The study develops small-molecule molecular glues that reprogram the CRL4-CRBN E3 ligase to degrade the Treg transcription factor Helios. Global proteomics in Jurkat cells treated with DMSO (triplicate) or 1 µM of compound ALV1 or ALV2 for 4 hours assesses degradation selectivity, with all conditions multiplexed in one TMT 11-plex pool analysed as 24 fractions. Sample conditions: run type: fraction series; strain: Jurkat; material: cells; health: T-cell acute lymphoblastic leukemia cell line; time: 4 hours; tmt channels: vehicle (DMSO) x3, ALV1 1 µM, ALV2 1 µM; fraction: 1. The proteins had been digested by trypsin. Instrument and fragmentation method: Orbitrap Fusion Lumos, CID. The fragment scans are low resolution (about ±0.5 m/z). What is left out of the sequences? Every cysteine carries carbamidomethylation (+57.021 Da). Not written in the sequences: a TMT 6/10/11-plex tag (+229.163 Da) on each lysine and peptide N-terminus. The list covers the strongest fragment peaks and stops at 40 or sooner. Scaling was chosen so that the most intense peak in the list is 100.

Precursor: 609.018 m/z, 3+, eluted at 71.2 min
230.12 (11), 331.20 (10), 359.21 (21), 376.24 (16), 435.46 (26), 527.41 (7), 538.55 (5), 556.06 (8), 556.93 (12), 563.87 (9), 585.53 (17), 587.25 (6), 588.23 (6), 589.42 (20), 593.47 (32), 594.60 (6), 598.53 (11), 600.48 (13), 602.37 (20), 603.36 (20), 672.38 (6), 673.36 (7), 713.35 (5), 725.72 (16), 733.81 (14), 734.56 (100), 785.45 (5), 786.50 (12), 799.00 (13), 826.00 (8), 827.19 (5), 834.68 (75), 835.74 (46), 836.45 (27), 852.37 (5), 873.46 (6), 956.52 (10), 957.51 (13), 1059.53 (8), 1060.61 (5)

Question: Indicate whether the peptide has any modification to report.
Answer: No.

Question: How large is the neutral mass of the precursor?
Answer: By the relation M = (m/z − 1.00728) × 3, M is 1824.032 Da.

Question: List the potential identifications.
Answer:
* EPAWRPSGIPEK	0.99

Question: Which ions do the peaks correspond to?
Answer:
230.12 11 unknown
331.20 10 a1
359.21 21 b1
376.24 16 y1
435.46 26 b5++
527.41 7 unknown
538.55 5 unknown
556.06 8 b8++
556.93 12 y8++
563.87 9 unknown
585.53 17 unknown
587.25 6 unknown
588.23 6 unknown
589.42 20 unknown
593.47 32 unknown
594.60 6 unknown
598.53 11 unknown
600.48 13 unknown
602.37 20 y3
603.36 20 unknown
672.38 6 unknown
673.36 7 unknown
713.35 5 b4
725.72 16 b11++
733.81 14 y11++
734.56 100 unknown
785.45 5 unknown
786.50 12 unknown
799.00 13 unknown
826.00 8 unknown
827.19 5 unknown
834.68 75 unknown
835.74 46 unknown
836.45 27 unknown
852.37 5 b5-NH3
873.46 6 unknown
956.52 10 y7
957.51 13 unknown
1059.53 8 unknown
1060.61 5 unknown

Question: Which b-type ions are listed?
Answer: b1, b4, b5, b8 and b11.

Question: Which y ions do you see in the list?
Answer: y1, y3, y7, y8 and y11.

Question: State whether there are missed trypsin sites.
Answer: No missed sites.

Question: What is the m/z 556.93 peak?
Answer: The peak at m/z 556.93 comes from y8++, that is, the last 8 residues (RPSGIPEK), charge 2+.